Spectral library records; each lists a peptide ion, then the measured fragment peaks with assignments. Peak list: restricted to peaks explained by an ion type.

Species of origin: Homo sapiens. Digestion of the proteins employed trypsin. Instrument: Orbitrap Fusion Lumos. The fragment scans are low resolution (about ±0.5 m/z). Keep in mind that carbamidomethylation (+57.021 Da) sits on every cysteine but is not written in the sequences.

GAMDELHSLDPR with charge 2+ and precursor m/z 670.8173
175.17 10 y1+
254.17 2 y2-H2O+
255.20 4 y2-NH3+
272.27 100 y2+
504.20 2 b5+
587.40 2 y5+
617.38 2 b6+
724.52 4 y6+
726.43 4 a7+
754.44 6 b7+
755.39 2 b7+ M+1
841.48 3 b8+
842.47 1 b8+ M+1
954.56 1 b9+
1051.58 3 b10-H2O+
1052.65 1 b10-H2O+ M+1
1069.58 16 b10+
1070.59 8 b10+ M+1
Est. probability: 99%